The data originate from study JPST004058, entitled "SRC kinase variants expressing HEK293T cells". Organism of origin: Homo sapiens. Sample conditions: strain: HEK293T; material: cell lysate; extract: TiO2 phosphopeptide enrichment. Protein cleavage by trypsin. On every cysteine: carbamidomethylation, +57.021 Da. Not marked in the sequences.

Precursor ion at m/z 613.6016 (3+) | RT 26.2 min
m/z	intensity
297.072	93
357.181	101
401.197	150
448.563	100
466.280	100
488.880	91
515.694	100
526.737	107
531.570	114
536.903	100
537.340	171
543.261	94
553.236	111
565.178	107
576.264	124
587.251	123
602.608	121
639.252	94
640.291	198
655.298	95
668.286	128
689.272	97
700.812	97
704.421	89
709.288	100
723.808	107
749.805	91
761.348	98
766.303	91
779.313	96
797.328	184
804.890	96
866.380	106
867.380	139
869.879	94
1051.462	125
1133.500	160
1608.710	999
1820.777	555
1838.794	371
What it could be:
1. TESNQEVANPEHY[Phospho]IK, probability 90%
PTMs: phosphorylation on Y13
Monoisotopic mass: 1837.7884 Da
Precursor error: -2.9 ppm
Matched intensity: 35%
Backbone bonds with an ion: 6 of 14
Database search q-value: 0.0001
Source protein: Eukaryotic translation initiation factor 4E (EIF4E, P06730)
Labelled peaks:
640.291: y4
689.272: b6
761.348: y12 2+
866.380: y6
1051.462: y8
1133.500: y9-NH3
1608.710: y13
1838.794: prec